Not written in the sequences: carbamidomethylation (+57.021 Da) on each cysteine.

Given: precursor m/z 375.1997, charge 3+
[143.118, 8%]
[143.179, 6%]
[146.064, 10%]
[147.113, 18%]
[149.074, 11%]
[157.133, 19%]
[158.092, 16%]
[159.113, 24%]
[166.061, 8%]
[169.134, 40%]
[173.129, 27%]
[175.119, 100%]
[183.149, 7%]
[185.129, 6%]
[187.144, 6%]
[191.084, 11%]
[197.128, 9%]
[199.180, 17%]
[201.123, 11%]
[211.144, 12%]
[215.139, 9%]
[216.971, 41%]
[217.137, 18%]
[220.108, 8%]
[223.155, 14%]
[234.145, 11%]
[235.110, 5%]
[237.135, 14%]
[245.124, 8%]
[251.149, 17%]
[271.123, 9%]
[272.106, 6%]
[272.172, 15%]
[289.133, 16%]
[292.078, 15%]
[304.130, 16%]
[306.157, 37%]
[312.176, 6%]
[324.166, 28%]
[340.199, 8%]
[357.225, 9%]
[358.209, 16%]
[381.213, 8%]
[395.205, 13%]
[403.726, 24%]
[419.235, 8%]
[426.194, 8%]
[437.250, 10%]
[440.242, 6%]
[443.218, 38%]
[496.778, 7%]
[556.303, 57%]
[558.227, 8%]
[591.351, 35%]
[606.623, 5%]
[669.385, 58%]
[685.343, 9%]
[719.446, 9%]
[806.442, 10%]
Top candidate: MSVHLIHMR (0.99)
Mods: none
Formula: C48H82N16O11S2
Precursor mass error: -1.6 ppm
Intensity explained: 42%
Bond coverage: 7 of 8
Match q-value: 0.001
Peaks accounted for:
- 175.119: y1 +R
- 306.157: y2 +M
- 443.218: y3 +H
- 556.303: y4 +I
- 669.385: y5 +L
- 806.442: y6 +H
- 403.726: y6++
- 496.778: y8++ +SV
- 158.092: y1-NH3
- 289.133: y2-NH3
- 426.194: y3-NH3
- 191.084: a2
- 324.166: internal-SVH
- 437.250: internal-SVHL

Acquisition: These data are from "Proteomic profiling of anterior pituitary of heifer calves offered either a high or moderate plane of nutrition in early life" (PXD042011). The sample analysed here came from Bos taurus. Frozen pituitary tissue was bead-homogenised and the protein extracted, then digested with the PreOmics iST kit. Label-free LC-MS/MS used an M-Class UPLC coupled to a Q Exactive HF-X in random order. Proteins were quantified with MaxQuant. Cleaved with trypsin. Ion dissociation was performed by HCD.